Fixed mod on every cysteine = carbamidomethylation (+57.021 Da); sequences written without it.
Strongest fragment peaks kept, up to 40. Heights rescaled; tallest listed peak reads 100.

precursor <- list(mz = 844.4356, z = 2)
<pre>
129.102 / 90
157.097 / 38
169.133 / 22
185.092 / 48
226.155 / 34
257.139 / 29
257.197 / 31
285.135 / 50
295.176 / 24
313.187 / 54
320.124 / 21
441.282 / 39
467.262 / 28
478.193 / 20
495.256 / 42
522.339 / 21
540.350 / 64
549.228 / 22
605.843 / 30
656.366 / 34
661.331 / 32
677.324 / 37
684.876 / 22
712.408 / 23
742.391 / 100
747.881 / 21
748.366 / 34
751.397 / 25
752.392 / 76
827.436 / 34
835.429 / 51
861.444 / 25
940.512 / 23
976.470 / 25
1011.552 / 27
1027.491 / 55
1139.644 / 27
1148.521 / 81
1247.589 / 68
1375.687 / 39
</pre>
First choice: SPKKVGDDIAKATGDW, probability 99%
Calculated mass: 1686.8577 Da
Precursor mass error: -0.6 ppm
Share of listed intensity explained: 71%
Bond coverage: 13 of 15
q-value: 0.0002
From protein: Large ribosomal subunit protein uL11 (RPL12, P30050)
Species: Homo sapiens
Order not fixed by the main ion series: S1-P2, G6-D7
Marked peaks:
  157.097 a2
  185.092 b2
  226.155 internal-PK
  257.197 internal-KK
  295.176 b3-H2O
  313.187 b3
  320.124 y2
  441.282 b4
  478.193 y4
  522.339 b5-H2O
  540.350 b5
  549.228 y5
  605.843 b12(2+)
  656.366 b13(2+)
  677.324 y6
  684.876 b14(2+)
  742.391 b15(2+)
  748.366 y7
  752.392 y14(2+)
  835.429 precursor-H2O(2+)
  861.444 y8
  940.512 b9
  976.470 y9
  1011.552 b10
  1139.644 b11
  1148.521 y11
  1247.589 y12
  1375.687 y13

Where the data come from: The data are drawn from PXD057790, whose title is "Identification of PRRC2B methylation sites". The sample analysed here came from Homo sapiens. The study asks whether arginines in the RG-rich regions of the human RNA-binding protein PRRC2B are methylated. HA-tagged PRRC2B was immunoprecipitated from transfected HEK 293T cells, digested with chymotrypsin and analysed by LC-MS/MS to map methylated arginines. enzyme=chymotrypsin. Instrument and fragmentation method: Q Exactive, HCD.